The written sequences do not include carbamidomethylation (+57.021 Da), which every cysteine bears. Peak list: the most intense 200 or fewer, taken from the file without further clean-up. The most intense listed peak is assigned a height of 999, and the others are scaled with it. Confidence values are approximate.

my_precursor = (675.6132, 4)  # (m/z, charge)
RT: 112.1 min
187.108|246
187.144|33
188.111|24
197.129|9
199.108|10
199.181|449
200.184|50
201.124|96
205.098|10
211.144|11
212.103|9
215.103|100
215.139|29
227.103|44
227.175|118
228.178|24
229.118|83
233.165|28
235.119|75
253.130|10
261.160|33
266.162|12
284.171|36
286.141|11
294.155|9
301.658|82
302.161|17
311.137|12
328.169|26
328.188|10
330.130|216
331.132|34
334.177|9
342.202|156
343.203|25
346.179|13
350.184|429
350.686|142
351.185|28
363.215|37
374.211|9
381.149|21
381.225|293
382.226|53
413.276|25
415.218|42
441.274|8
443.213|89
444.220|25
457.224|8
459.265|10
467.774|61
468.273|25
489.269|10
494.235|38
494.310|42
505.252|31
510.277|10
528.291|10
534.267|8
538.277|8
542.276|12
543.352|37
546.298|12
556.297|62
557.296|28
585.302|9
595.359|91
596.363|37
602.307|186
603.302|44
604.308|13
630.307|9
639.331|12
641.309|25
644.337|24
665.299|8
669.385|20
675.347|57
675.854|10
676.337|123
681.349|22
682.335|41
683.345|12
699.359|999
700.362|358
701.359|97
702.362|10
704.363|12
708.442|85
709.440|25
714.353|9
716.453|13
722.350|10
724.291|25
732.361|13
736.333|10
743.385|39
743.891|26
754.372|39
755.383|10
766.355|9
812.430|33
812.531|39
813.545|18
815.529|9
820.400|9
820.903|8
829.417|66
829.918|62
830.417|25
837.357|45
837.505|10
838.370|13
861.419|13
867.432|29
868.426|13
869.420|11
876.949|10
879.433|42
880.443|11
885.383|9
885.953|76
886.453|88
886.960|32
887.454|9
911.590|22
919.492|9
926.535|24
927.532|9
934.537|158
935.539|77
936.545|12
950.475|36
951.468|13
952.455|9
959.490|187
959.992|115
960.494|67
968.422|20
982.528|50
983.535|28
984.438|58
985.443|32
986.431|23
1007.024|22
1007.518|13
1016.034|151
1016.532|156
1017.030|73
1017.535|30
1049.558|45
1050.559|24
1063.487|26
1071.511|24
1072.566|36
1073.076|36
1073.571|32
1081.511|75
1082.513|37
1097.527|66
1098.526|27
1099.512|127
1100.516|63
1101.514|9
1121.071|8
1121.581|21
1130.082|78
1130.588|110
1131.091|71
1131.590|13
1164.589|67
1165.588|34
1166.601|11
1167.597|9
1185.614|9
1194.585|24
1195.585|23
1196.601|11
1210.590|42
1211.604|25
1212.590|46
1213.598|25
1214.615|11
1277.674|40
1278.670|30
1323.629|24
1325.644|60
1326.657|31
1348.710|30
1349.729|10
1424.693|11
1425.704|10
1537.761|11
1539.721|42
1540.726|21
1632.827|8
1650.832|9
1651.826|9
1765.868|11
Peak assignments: 199.18 [a2], 200.18 [a2 iso1], 227.18 [b2], 228.18 [b2 iso1], 266.16 [y2-H2O], 284.17 [y2], 286.14 [internal LGD], 328.19 [internal IDV], 330.13 [internal DVD], 331.13 [internal DVD iso1], 342.20 [b3], 343.20 [b3 iso1], 363.22 [y3-H2O], 381.15 [internal GDHA], 381.23 [y3], 382.23 [y3 iso1], 413.28 [a4], 441.27 [b4], 443.21 [internal IDVD], 444.22 [internal IDVD iso1], 459.27 [y8-NH3^2], 467.77 [y8^2], 468.27 [y8^2 iso1], 489.27 [internal DILF], 494.31 [y4], 534.27 [y14^3], 538.28 [b5-H2O], 556.30 [b5], 557.30 [b5 iso1], 595.36 [y5], 596.36 [y5 iso1], 639.33 [y11^2], 669.39 [b6], 708.44 [y6], 709.44 [y6 iso1], 743.39 [y13^2], 743.89 [y13^2 iso1], 820.40 [y15-H2O^2], 820.90 [y15-H2O^2 iso1], 829.42 [y15^2], 829.92 [y15^2 iso1], 830.42 [y15^2 iso2], 876.95 [y16-H2O^2], 885.95 [y16^2], 886.45 [y16^2 iso1], 886.96 [y16^2 iso2], 887.45 [y16^2 iso3], 934.54 [y8], 935.54 [y8 iso1], 936.55 [y8 iso2], 950.48 [y17-H2O^2], 959.49 [y17^2], 959.99 [y17^2 iso1], 960.49 [y17^2 iso2], 1007.02 [y18-H2O^2], 1007.52 [y18-H2O^2 iso1], 1016.03 [y18^2], 1016.53 [y18^2 iso1], 1017.03 [y18^2 iso2], 1017.54 [y18^2 iso3], 1049.56 [y9], 1050.56 [y9 iso1], 1072.57 [y19^2], 1073.08 [y19^2 iso1], 1073.57 [y19^2 iso2], 1121.07 [y20-H2O^2], 1121.58 [y20-NH3^2], 1130.08 [y20^2], 1130.59 [y20^2 iso1], 1131.09 [y20^2 iso2], 1131.59 [y20^2 iso3], 1164.59 [y10], 1165.59 [y10 iso1], 1166.60 [y10 iso2], 1167.60 [y10 iso3], 1277.67 [y11], 1278.67 [y11 iso1], 1348.71 [y12], 1765.87 [b16]
Call: LIDVDILFLGDHAIDDPELTLPHK, probability 99%
Calculated monoisotopic mass: 2698.4218 Da | Precursor error: +0.7 ppm | Explained intensity: 45% | Cleavages seen: 20 of 23 | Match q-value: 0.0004 | Source protein: 2-amino-4-hydroxy-6-hydroxymethyldihydropteridine pyrophosphokinase (folK, A0A3G8M1R6) | Location: 92-115 | Neutral mass: 2698.424 Da | Order not fixed by the main ion series: P17-E18, H23-K24

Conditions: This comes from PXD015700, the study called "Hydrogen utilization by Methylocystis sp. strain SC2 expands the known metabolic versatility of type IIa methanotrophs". Organism: Methylocystis hydrogenophila. Experimental condition: strain: SC2; material: cells. Proteins were proteolysed with trypsin. Instrument of acquisition: Q Exactive.